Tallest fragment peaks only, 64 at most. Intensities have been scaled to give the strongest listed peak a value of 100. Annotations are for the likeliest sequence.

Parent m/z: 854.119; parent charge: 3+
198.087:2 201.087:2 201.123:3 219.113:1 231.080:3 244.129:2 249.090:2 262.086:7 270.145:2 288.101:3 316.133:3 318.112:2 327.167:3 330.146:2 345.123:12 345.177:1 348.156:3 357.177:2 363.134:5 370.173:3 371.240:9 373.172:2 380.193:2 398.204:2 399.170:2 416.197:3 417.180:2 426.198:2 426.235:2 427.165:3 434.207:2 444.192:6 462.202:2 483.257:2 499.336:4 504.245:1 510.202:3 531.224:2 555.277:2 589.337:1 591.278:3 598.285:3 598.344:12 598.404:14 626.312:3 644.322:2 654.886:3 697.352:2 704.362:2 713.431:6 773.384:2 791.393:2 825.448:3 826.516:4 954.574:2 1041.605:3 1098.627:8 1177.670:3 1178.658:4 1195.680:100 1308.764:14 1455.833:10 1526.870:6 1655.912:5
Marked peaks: b3-64 at 198.087 | int. EA at 201.087 | int. TV at 201.123 | int. AF at 219.113 | int. M(+15.99)T-18 at 231.080 | int. SGV at 244.129 | int. M(+15.99)T at 249.090 | b3 at 262.086 | int. EAF-18 at 330.146 | b4-18 at 345.123 | int. SLSG at 345.177 | int. EAF at 348.156 | int. QID at 357.177 | b4 at 363.134 | int. PGSQ at 370.173 | y3 at 371.240 | int. SGVE at 373.172 | b5-64 at 398.204 | a5 at 434.207 | b5-18 at 444.192 | b5 at 462.202 | int. PGSQI at 483.257 | y4 at 499.336 | b6-18 at 531.224 | y11-18^2+ at 589.337 | int. PGSQID at 598.285 | y11^2+ at 598.344 | y5 at 598.404 | y12^2+ at 654.886 | y6 at 713.431 | y7 at 826.516 | y8 at 954.574 | y9 at 1041.605 | y10 at 1098.627 | y11-18 at 1177.670 | y11-17 at 1178.658 | y11 at 1195.680 | y12 at 1308.764 | y13 at 1455.833 | y14 at 1526.870 | y15 at 1655.912
Best candidate: GGM(+15.99)TVSLSGVEAFLPGSQIDVKPVR [near certain]
Intensity explained: 85%; Bonds covered: 16 of 24; Protein's organism: Chlorobaculum tepidum; Measured neutral mass: 2559.335 Da; Order not fixed by the main ion series: G1-M3, S6-V10, P23-R25

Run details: The sample comes from Chlorobaculum tepidum TLS. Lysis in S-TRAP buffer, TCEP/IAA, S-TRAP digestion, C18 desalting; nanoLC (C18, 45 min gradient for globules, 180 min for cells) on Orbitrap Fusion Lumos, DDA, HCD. The sample: material: whole cell lysate; time: 20 hours post incubation. Cleavage enzyme: trypsin. Precursors were fragmented using HCD.